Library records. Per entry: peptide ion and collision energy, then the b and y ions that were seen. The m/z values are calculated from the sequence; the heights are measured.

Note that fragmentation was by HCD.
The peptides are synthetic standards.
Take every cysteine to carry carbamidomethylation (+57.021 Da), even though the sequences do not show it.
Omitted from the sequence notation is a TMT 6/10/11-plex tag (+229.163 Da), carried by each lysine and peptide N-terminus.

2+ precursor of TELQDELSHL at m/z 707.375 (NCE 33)
pic 269.161 / 999 <y(2)>
pic 331.218 / 60 <b(1)>
pic 356.193 / 529 <y(3)>
pic 460.260 / 140 <b(2)>
pic 469.277 / 90 <y(4)>
pic 573.345 / 110 <b(3)>
pic 598.320 / 110 <y(5)>
pic 641.827 / 340 <b(9)^2>
pic 701.403 / 200 <b(4)>
pic 713.346 / 30 <y(6)>
pic 816.430 / 539 <b(5)>
pic 945.473 / 639 <b(6)>
pic 954.489 / 30 <y(8)>
pic 1058.557 / 519 <b(7)>
pic 1145.589 / 819 <b(8)>

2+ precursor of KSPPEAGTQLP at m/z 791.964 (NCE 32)
pic 116.071 / 30 <y(1)>
pic 229.155 / 30 <y(2)>
pic 499.308 / 60 <b(5)^2>
pic 534.826 / 40 <b(6)^2>
pic 563.337 / 50 <b(7)^2>
pic 587.428 / 40 <b(1)>
pic 613.861 / 180 <b(8)^2>
pic 674.460 / 50 <b(2)>
pic 677.890 / 999 <b(9)^2>
pic 734.432 / 460 <b(10)^2>
pic 909.468 / 20 <y(9)>
pic 997.608 / 30 <b(5)>
pic 1068.645 / 20 <b(6)>
pic 1125.667 / 20 <b(7)>
pic 1226.714 / 40 <b(8)>
pic 1354.773 / 30 <b(9)>

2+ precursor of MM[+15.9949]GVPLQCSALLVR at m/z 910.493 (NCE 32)
pic 175.119 / 280 <y(1)>
pic 274.187 / 30 <y(2)>
pic 361.211 / 300 <b(1)>
pic 387.271 / 40 <y(3)>
pic 500.355 / 30 <y(4)>
pic 508.246 / 80 <b(2)>
pic 565.268 / 130 <b(3)>
pic 571.393 / 30 <y(5)>
pic 578.829 / 50 <y(10)^2>
pic 658.425 / 50 <y(6)>
pic 664.336 / 490 <b(4)>
pic 730.392 / 10 <y(13)^2>
pic 818.455 / 60 <y(7)>
pic 874.473 / 70 <b(6)>
pic 946.514 / 80 <y(8)>
pic 1002.531 / 70 <b(7)>
pic 1059.598 / 30 <y(9)>
pic 1156.651 / 999 <y(10)>
pic 1162.562 / 30 <b(8)>
pic 1255.719 / 60 <y(11)>
pic 1312.741 / 200 <y(12)>
pic 1320.631 / 30 <b(10)>
pic 1433.715 / 30 <b(11)>
pic 1459.776 / 50 <y(13)>
pic 1546.799 / 20 <b(12)>

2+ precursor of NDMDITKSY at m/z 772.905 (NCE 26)
pic 344.213 / 180 <b(1)>
pic 459.240 / 709 <b(2)>
pic 590.281 / 130 <b(3)>
pic 626.371 / 150 <y(3)>
pic 638.852 / 659 <b(7)^2>
pic 682.368 / 619 <b(8)^2>
pic 705.307 / 999 <b(4)>
pic 727.419 / 270 <y(4)>
pic 818.392 / 230 <b(5)>
pic 840.503 / 769 <y(5)>
pic 919.439 / 140 <b(6)>
pic 955.530 / 150 <y(6)>
pic 1086.570 / 539 <y(7)>
pic 1201.597 / 170 <y(8)>

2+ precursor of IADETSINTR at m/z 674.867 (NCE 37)
pic 175.119 / 859 <y(1)>
pic 276.167 / 140 <y(2)>
pic 343.254 / 609 <b(1)>
pic 390.210 / 120 <y(3)>
pic 414.291 / 230 <b(2)>
pic 503.294 / 80 <y(4)>
pic 529.318 / 849 <b(3)>
pic 590.326 / 70 <y(5)>
pic 658.361 / 330 <b(4)>
pic 691.373 / 410 <y(6)>
pic 759.409 / 310 <b(5)>
pic 820.416 / 999 <y(7)>
pic 846.441 / 699 <b(6)>
pic 935.443 / 270 <y(8)>
pic 959.525 / 210 <b(7)>
pic 1006.480 / 849 <y(9)>
pic 1073.568 / 210 <b(8)>

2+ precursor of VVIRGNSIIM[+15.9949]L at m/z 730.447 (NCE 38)
pic 132.102 / 50 <y(1)>
pic 279.137 / 290 <y(2)>
pic 329.239 / 330 <b(1)>
pic 377.760 / 30 <b(5)^2>
pic 392.221 / 60 <y(3)>
pic 428.307 / 190 <b(2)>
pic 434.782 / 70 <b(6)^2>
pic 478.298 / 420 <b(7)^2>
pic 534.840 / 819 <b(8)^2>
pic 541.391 / 160 <b(3)>
pic 591.382 / 999 <b(9)^2>
pic 664.900 / 210 <b(10)^2>
pic 697.492 / 40 <b(4)>
pic 868.557 / 20 <b(6)>
pic 955.589 / 80 <b(7)>
pic 1068.673 / 260 <b(8)>
pic 1131.655 / 30 <y(10)>
pic 1181.757 / 100 <b(9)>

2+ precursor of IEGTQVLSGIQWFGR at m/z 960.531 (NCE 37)
pic 175.119 / 330 <y(1)>
pic 232.140 / 170 <y(2)>
pic 343.254 / 919 <b(1)>
pic 379.209 / 230 <y(3)>
pic 472.297 / 919 <b(2)>
pic 529.318 / 330 <b(3)>
pic 565.288 / 270 <y(4)>
pic 630.366 / 340 <b(4)>
pic 693.347 / 200 <y(5)>
pic 758.425 / 999 <b(5)>
pic 806.431 / 70 <y(6)>
pic 857.493 / 869 <b(6)>
pic 863.452 / 260 <y(7)>
pic 950.484 / 509 <y(8)>
pic 970.577 / 490 <b(7)>
pic 1057.609 / 250 <b(8)>
pic 1063.568 / 589 <y(9)>
pic 1114.631 / 470 <b(9)>
pic 1162.637 / 390 <y(10)>
pic 1227.715 / 330 <b(10)>
pic 1290.695 / 280 <y(11)>
pic 1355.773 / 310 <b(11)>
pic 1391.743 / 170 <y(12)>
pic 1448.765 / 769 <y(13)>
pic 1541.853 / 40 <b(12)>
pic 1577.807 / 899 <y(14)>
pic 1745.942 / 140 <b(14)>

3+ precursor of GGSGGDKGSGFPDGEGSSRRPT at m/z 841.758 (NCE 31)
pic 380.707 / 130 <y(7)^2>
pic 473.739 / 999 <y(9)^2>
pic 660.315 / 348 <b(6)>
pic 683.362 / 87 <b(11)^2>
pic 760.406 / 43 <y(7)>
pic 789.402 / 478 <b(13)^2>
pic 882.434 / 87 <b(15)^2>
pic 932.479 / 348 <y(16)^2>
pic 946.470 / 174 <y(9)>
pic 1577.796 / 130 <b(13)>

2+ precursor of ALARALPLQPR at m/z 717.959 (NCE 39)
pic 175.119 / 671 <y(1)>
pic 272.172 / 749 <y(2)>
pic 301.207 / 999 <b(1)>
pic 356.737 / 156 <b(5)^2>
pic 400.230 / 62 <y(3)>
pic 413.279 / 219 <b(6)^2>
pic 414.291 / 640 <b(2)>
pic 461.805 / 328 <b(7)^2>
pic 475.798 / 62 <y(8)^2>
pic 485.328 / 390 <b(3)>
pic 511.317 / 78 <y(9)^2>
pic 513.314 / 78 <y(4)>
pic 518.347 / 187 <b(8)^2>
pic 567.859 / 31 <y(10)^2>
pic 582.377 / 421 <b(9)^2>
pic 610.367 / 562 <y(5)>
pic 641.430 / 281 <b(4)>
pic 712.467 / 125 <b(5)>
pic 723.451 / 234 <y(6)>
pic 794.488 / 406 <y(7)>
pic 825.551 / 156 <b(6)>
pic 922.604 / 62 <b(7)>
pic 1021.627 / 47 <y(9)>
pic 1035.688 / 234 <b(8)>
pic 1163.746 / 265 <b(9)>

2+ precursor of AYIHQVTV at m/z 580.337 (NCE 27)
pic 110.071 / 20 <imm(H)>
pic 219.134 / 30 <y(2)>
pic 318.202 / 20 <y(3)>
pic 357.710 / 120 <b(4)^2>
pic 421.740 / 999 <b(5)^2>
pic 446.261 / 30 <y(4)>
pic 464.271 / 20 <b(2)>
pic 471.274 / 789 <b(6)^2>
pic 521.798 / 300 <b(7)^2>
pic 577.355 / 100 <b(3)>
pic 583.320 / 20 <y(5)>
pic 714.414 / 160 <b(4)>
pic 842.472 / 30 <b(5)>

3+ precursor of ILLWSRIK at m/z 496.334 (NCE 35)
pic 245.184 / 20 <y(2)^2>
pic 323.234 / 50 <y(3)^2>
pic 343.254 / 350 <b(1)>
pic 366.750 / 70 <y(4)^2>
pic 376.276 / 809 <y(1)>
pic 456.338 / 599 <b(2)>
pic 459.790 / 60 <y(5)^2>
pic 489.360 / 689 <y(2)>
pic 499.821 / 440 <b(6)^2>
pic 516.332 / 120 <y(6)^2>
pic 556.363 / 80 <b(7)^2>
pic 569.422 / 999 <b(3)>
pic 572.874 / 529 <y(7)^2>
pic 732.493 / 50 <y(4)>
pic 755.502 / 210 <b(4)>
pic 842.534 / 90 <b(5)>
pic 918.572 / 70 <y(5)>
pic 1031.656 / 60 <y(6)>
pic 1144.740 / 40 <y(7)>